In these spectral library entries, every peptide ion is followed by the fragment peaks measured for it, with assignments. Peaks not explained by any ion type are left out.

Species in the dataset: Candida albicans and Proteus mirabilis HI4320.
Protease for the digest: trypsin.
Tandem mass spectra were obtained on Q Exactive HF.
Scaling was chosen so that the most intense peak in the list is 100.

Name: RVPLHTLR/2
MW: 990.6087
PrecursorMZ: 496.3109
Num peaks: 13
129.1128 5 a1
157.1087 21 y1-H2O
158.0925 23 y1-NH3
175.1191 100 y1
228.1815 17 a2
256.1757 9 b2
389.2485 6 y3
438.3178 6 a4
466.3138 21 b4
526.3141 7 y4
639.4012 8 y5
736.4437 31 y6
835.5175 15 y7
Est. probability: 99%

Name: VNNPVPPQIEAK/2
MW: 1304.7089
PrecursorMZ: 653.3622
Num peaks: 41
129.1023 12 y1-H2O
130.0863 4 y1-NH3
147.1131 4 y1
169.1333 14 int PV-CO
186.1238 3 a2
196.1080 1 b2-H2O
197.0922 10 b2-NH3
197.1277 6 int PV
200.1390 1 y2-H2O
201.1229 17 y2-NH3
212.1025 5 int NP
214.1184 28 b2
218.1499 6 y2
226.1189 6 int PQ
229.0927 8 int NN
311.1345 7 b3-NH3
311.1715 8 int NPV
323.1710 11 int PPQ
326.1445 2 int NNP
328.1613 12 b3
329.1794 2 y3-H2O
339.2034 2 int PQI
347.1922 3 y3
391.7237 4 y7^2
397.2173 2 a4
408.1883 8 b4-NH3
425.2144 4 b4
436.2544 12 int PPQI
460.2767 5 y4
468.2448 3 int PQIE
507.2578 3 b5-NH3
539.2857 2 int PQIEA
565.2980 14 int PPQIE
571.3112 3 y5-NH3
588.3334 3 y5
636.3348 9 int PPQIEA
685.3864 16 y6
764.4292 6 y7-H2O
782.4398 100 y7
881.5059 4 y8
978.5695 8 y9
Est. probability: 99%

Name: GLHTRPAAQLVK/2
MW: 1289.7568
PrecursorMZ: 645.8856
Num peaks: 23
129.1022 100 y1-H2O
130.0862 90 y1-NH3
143.1180 16 a2
147.1126 100 y1
171.1132 10 b2
200.1033 6 int AQ
228.1714 6 y2-H2O
240.1338 6 int PAA
246.1803 46 y2
290.1607 15 b3-H2O
308.1707 32 b3
359.2638 12 y3
466.7570 33 b9^2
523.2968 12 b10^2
565.3199 19 b5
726.4493 6 y7
804.4459 20 b8
904.5050 18 a9
915.4837 7 b9-NH3
932.5028 68 b9
1017.5970 57 a10
1028.5530 6 b10-NH3
1045.5841 39 b10
Est. probability: 99%